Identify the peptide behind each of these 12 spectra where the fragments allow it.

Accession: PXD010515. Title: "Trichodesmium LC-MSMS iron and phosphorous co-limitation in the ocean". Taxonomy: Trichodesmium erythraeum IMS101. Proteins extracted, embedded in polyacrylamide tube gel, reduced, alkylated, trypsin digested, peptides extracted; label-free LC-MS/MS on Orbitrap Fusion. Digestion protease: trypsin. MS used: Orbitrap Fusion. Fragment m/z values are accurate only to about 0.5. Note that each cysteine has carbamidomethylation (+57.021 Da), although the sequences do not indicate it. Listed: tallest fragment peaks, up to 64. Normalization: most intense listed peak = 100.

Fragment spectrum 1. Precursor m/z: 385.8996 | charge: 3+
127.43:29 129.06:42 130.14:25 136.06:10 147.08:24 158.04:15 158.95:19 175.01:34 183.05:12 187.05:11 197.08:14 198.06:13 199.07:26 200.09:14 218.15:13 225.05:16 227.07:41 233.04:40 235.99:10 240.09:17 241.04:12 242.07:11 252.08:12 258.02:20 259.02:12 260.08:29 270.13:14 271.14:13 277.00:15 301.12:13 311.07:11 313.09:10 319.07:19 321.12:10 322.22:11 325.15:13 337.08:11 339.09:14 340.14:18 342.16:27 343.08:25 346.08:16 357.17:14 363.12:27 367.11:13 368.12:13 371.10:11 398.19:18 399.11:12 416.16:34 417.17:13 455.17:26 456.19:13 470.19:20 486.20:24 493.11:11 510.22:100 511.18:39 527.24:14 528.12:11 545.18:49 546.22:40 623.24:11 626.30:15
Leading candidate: QGLVNNIKAAK
Chance of being right: 0.50
Other contenders: something else - 0.50
Annotation:
147.08: y1 +K
218.15: y2 +A
398.19: b4
626.30: b6 +NN
129.06: y1-H2O
158.04: a2

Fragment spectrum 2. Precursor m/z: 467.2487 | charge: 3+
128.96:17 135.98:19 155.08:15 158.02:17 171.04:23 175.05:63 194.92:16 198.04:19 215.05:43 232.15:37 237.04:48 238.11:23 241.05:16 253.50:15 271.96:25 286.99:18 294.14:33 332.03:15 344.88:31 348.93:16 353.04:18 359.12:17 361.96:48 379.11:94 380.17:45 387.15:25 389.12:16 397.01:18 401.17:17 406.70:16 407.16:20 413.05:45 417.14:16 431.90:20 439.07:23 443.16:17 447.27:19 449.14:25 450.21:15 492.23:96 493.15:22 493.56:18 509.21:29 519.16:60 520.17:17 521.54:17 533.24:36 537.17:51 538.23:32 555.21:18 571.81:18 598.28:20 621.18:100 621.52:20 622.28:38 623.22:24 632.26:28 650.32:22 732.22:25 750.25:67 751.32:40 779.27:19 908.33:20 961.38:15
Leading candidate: no confident match

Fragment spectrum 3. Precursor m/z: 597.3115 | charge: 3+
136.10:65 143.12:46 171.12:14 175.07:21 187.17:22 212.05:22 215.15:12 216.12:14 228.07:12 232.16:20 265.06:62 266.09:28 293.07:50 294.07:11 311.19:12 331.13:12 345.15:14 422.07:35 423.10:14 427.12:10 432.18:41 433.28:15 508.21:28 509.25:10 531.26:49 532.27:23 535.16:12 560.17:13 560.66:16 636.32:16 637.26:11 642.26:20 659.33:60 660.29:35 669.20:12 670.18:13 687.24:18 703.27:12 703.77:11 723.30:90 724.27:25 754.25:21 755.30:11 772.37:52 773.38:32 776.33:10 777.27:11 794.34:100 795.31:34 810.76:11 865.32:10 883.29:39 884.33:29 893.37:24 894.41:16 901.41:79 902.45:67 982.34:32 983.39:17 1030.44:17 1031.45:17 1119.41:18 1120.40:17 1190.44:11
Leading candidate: unknown

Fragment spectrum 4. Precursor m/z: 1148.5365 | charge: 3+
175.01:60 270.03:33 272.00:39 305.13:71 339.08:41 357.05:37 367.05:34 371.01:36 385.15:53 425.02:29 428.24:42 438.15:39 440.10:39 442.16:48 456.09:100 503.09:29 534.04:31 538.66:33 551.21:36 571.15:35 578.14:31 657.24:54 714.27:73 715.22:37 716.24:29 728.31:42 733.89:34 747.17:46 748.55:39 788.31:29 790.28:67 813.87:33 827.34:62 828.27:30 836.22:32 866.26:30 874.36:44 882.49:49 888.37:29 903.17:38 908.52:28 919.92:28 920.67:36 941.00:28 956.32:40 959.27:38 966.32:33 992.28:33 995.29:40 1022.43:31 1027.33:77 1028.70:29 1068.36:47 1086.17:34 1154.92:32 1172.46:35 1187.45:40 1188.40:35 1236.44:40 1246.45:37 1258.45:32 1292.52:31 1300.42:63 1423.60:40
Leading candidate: unassigned

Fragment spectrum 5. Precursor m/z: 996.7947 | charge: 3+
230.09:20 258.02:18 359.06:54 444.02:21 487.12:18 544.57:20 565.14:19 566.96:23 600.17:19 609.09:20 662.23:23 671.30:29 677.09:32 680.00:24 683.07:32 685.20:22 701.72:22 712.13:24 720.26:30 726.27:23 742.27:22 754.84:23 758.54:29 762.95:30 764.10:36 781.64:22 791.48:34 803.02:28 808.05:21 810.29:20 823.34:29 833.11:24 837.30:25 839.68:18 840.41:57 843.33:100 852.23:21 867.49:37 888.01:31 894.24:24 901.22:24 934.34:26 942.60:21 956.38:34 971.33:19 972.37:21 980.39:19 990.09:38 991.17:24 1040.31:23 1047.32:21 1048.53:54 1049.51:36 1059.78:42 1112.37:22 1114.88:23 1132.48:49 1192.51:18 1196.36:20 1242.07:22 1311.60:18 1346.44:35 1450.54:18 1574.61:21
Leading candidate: TQEQLNNTIGSLNTSGAM[Oxidation]AAFDRM[Oxidation]EEK
Chance of being right: 0.60
Other contenders: something else - 0.40
Annotation:
823.34: y6
1112.37: y9 +AAF
230.09: b2 +TQ
359.06: b3 +E
487.12: b4 +Q
600.17: b5 +L
810.29: b7-H2O

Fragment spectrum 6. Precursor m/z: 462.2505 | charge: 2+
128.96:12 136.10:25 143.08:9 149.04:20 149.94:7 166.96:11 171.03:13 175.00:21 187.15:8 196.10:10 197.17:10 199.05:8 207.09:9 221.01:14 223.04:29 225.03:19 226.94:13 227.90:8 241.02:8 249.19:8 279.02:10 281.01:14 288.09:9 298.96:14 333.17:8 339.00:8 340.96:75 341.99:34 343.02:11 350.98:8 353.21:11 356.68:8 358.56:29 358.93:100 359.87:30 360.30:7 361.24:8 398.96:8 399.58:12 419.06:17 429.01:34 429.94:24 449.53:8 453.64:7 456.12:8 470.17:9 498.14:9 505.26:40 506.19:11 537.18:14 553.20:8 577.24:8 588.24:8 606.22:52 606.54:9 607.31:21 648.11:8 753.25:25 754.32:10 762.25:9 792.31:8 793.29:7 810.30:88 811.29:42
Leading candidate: IGFTSSGVR
Chance of being right: 0.95
Annotation:
175.00: y1 +R
505.26: y5
606.22: y6 +T
753.25: y7 +F
810.30: y8 +G
171.03: b2 +IG
419.06: b4 +FT
588.24: y6-H2O
792.31: y8-H2O
143.08: a2
754.32: y7 isotope
811.29: y8 isotope

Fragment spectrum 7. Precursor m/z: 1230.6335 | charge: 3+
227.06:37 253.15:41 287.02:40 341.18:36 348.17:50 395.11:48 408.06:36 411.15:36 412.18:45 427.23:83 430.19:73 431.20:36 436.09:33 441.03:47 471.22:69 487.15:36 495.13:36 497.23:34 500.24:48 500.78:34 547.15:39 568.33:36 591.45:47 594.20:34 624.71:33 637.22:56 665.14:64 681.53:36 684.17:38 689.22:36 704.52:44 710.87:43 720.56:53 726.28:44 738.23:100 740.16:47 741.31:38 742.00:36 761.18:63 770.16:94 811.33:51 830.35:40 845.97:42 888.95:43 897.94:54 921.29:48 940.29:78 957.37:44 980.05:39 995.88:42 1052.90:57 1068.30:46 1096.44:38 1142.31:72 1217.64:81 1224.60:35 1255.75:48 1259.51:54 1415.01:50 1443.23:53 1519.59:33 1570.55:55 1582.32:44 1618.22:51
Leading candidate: IVQNALPIFAELENNLNILASTETTNQSTTTSNK
Chance of being right: 0.30
Other contenders: something else - 0.70
Annotation:
348.17: y3 +SNK
738.23: y7
1570.55: y15
1618.22: y30++
341.18: b3 +IVQ
1096.44: b20++
1224.60: parent-H2O+++

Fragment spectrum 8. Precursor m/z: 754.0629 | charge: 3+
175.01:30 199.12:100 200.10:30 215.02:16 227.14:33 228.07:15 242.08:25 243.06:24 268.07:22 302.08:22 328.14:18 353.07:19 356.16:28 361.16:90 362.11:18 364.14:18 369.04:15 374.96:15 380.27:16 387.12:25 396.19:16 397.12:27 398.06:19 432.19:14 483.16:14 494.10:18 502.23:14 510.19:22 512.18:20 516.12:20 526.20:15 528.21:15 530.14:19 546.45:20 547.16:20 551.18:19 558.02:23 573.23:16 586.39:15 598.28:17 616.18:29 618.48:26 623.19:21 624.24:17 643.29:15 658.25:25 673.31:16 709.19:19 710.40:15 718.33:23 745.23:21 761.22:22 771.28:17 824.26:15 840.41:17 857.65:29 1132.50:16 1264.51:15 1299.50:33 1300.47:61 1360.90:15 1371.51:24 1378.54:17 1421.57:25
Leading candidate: none found

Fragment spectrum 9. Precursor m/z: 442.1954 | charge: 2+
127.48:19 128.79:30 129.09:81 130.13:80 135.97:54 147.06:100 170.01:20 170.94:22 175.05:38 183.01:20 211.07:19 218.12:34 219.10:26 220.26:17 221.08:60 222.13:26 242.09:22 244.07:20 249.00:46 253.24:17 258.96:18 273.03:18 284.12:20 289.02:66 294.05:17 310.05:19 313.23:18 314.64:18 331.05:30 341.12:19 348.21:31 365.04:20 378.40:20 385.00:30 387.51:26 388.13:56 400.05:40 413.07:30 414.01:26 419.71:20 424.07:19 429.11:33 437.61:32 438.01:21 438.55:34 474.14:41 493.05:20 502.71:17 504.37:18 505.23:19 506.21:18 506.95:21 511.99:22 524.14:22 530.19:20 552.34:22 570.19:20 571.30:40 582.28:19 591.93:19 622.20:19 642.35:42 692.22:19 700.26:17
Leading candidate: unassigned

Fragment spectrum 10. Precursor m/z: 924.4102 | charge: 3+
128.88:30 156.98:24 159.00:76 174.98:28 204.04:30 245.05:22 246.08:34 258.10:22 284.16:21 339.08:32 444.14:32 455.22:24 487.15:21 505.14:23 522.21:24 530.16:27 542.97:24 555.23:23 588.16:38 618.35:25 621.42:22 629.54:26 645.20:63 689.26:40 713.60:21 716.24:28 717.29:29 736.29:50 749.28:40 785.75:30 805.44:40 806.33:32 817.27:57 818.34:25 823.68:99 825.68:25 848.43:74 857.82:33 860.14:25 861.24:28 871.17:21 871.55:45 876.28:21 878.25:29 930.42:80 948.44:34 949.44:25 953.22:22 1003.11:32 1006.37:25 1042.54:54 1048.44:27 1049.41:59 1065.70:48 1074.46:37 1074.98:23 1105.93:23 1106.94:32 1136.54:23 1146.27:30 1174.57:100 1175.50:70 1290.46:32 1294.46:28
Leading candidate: no confident match

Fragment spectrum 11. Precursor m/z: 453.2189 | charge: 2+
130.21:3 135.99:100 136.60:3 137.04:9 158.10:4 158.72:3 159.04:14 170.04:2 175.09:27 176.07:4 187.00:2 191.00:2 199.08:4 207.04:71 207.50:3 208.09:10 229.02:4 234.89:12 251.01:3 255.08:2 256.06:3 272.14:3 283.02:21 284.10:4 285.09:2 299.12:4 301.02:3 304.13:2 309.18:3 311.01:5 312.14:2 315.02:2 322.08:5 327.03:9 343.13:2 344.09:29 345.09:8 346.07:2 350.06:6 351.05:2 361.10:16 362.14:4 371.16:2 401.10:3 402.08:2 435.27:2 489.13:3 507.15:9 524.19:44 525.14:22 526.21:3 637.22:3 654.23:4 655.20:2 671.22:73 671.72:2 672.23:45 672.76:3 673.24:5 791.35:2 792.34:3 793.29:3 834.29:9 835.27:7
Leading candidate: none found

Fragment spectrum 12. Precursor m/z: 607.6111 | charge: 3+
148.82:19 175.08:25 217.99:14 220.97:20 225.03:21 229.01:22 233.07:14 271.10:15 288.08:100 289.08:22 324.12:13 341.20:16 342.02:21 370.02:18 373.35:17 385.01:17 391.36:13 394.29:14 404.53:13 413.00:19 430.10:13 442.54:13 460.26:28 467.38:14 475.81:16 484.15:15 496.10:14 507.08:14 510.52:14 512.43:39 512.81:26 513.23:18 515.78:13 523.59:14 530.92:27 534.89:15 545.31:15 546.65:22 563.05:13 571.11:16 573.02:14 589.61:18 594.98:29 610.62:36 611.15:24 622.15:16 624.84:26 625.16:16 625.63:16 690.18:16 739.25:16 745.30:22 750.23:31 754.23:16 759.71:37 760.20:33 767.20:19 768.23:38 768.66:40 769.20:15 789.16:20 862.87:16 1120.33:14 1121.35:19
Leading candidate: unassigned